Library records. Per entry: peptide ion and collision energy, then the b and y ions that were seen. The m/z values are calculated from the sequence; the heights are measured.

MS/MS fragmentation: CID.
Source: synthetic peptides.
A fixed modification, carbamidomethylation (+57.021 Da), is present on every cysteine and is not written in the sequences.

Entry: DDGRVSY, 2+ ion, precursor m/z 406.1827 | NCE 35
182.0812 63 y1
231.0612 38 b2
269.1132 35 y2
288.0826 2 b3
315.6457 12 b6²⁺
348.6692 7 y6²⁺
368.1816 11 y3
444.1837 13 b4
524.2827 3 y4
543.2521 33 b5
581.3042 100 y5
630.2842 76 b6
696.3311 1 y6

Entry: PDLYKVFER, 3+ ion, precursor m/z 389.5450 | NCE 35
175.1190 16 y1
213.0870 17 b2
226.1186 2 y3²⁺
275.6528 27 y4²⁺
304.1616 17 y2
309.1683 4 b5²⁺
326.1711 14 b3
339.7003 7 y5²⁺
358.7025 33 b6²⁺
421.2320 18 y6²⁺
451.2299 59 y3
477.7740 70 y7²⁺
489.2344 13 b4
496.7580 2 b8²⁺
535.2875 100 y8²⁺
550.2984 25 y4
617.3293 12 b5
678.3933 4 y5

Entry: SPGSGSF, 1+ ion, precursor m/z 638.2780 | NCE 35
242.1135 14 b3
253.1183 13 y2
310.1397 4 y3
329.1456 44 b4
386.1670 48 b5
397.1718 8 y4
454.1932 23 y5
473.1991 100 b6
551.2460 44 y6

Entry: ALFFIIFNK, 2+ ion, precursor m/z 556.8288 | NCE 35
185.1284 25 b2
261.1557 20 y2
332.1969 31 b3
391.2340 15 y6²⁺
408.2242 67 y3
464.7682 87 y7²⁺
479.2653 38 b4
521.3082 65 y4
592.3494 62 b5
634.3923 55 y5
705.4334 69 b6
781.4607 69 y6
852.5018 29 b7
928.5291 100 y7
966.5447 11 b8

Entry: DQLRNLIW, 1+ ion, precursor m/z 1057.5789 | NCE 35
513.2780 3 b4
627.3209 3 b5
701.4093 2 y5
740.4050 7 b6
814.4934 4 y6
853.4890 23 b7
942.5519 100 y7

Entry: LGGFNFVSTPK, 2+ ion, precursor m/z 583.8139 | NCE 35
171.1128 6 b2
228.1343 12 b3
244.1656 37 y2
339.6947 1 y6²⁺
345.2133 54 y3
375.2027 12 b4
396.7162 8 y7²⁺
432.2453 63 y4
470.2504 2 y8²⁺
489.2456 13 b5
498.7611 21 y9²⁺
527.2719 21 y10²⁺
531.3137 61 y5
636.3140 10 b6
678.3821 46 y6
735.3824 21 b7
792.4250 100 y7
822.4145 14 b8
923.4622 21 b9
939.4935 19 y8
996.5149 76 y9
1020.5149 2 b10
1053.5364 59 y10

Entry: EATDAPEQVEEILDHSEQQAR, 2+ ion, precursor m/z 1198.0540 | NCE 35
488.1987 3 b5
502.2732 5 y4
585.2515 2 b6
631.3158 4 y5
663.3259 1 y11²⁺
718.3478 16 y6
727.8472 2 y12²⁺
777.3813 1 y13²⁺
839.3837 3 b15²⁺
841.4106 7 y14²⁺
842.3527 3 b8
855.4067 46 y7
882.8998 2 b16²⁺
905.9319 6 y15²⁺
941.4211 4 b9
947.4211 1 b17²⁺
954.4583 50 y16²⁺
970.4337 30 y8
989.9769 100 y17²⁺
1011.4504 6 b18²⁺
1047.4904 12 y18²⁺
1070.4636 5 b10
1075.4796 7 b19²⁺
1083.5178 38 y9
1098.0142 4 y19²⁺
1110.9982 4 b20²⁺
1133.5327 31 y20²⁺
1312.5903 7 b12
1325.6444 11 y11
1425.6744 2 b13
1454.6870 16 y12
1540.7013 3 b14
1553.7554 8 y13
1677.7603 5 b15
1681.8140 5 y14
1764.7922 1 b16
1893.8348 2 b17
1907.9093 7 y16

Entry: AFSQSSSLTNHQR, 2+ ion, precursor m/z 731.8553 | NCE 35
219.1128 2 b2
303.1775 20 y2
306.1448 4 b3
428.2252 2 y7²⁺
434.2034 1 b4
440.2365 24 y3
471.7412 3 y8²⁺
515.2573 9 y9²⁺
521.2354 6 b5
554.2794 38 y4
579.2865 14 y10²⁺
580.7702 2 b11²⁺
608.2675 3 b6
622.8026 100 y11²⁺
644.7994 2 b12²⁺
655.3270 65 y5
695.2995 7 b7
696.3367 19 y12²⁺
768.4111 31 y6
808.3835 2 b8
855.4431 47 y7
909.4312 3 b9
942.4752 56 y8
1023.4742 2 b10
1029.5072 67 y9
1157.5658 8 y10
1160.5331 24 b11
1244.5978 12 y11
1288.5917 10 b12

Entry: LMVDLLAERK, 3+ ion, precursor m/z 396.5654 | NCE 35
245.1318 12 b2
303.2139 2 y2
365.2345 7 y6²⁺
422.7480 6 y7²⁺
472.2822 100 y8²⁺
503.2936 3 y4
537.8024 51 y9²⁺
572.3112 1 b5

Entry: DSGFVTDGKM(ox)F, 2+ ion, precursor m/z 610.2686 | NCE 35
203.0663 2 b2
260.0877 4 b3
313.1216 8 y2
407.1561 26 b4
441.2166 3 y3
454.2114 1 b9²⁺
480.7284 2 y8²⁺
498.2381 16 y4
506.2245 40 b5
509.2391 12 y9²⁺
527.7291 38 b10²⁺
552.7551 4 y10²⁺
714.3127 100 y6
722.2991 7 b7
779.3206 3 b8
813.3811 62 y7
907.4156 27 b9
960.4495 4 y8
1017.4710 5 y9
1054.4509 17 b10

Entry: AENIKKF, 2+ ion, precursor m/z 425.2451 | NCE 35
166.0863 38 y1
201.0870 47 b2
294.1812 46 y2
315.1299 31 b3
325.2052 100 y5²⁺
342.7056 10 b6²⁺
389.7265 32 y6²⁺
428.2140 11 b4
535.3602 23 y4
556.3090 6 b5
649.4032 94 y5
684.4039 44 b6
778.4457 3 y6